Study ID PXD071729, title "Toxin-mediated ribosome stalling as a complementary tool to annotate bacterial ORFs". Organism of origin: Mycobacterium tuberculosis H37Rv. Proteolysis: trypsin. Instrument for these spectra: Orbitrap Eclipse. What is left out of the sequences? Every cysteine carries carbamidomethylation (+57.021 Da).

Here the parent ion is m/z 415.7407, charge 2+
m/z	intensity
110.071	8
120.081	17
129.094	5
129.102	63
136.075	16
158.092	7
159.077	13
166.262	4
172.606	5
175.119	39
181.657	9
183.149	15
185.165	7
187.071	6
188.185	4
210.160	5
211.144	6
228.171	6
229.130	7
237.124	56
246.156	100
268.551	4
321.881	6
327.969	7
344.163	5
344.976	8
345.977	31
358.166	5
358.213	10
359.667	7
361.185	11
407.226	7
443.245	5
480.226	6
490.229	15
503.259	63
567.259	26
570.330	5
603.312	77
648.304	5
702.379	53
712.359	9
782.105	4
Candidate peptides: {"KVIEDAR": "confident"}
Mods: none
Calculated monoisotopic mass: 829.4658 Da
Precursor error: +1.3 ppm
Matched intensity: 46%
Cleavages seen: 6 of 6
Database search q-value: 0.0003
Measured neutral mass: 829.467 Da
Residues whose order the peaks leave open: none
Fragment matches:
158.092: y1-NH3
159.077: int DA-CO
175.119: y1
187.071: int DA
210.160: b2-H2O
211.144: b2-NH3
228.171: b2
229.130: y2-NH3
246.156: y2
361.185: y3
407.226: precursor-NH3++
490.229: y4
603.312: y5
702.379: y6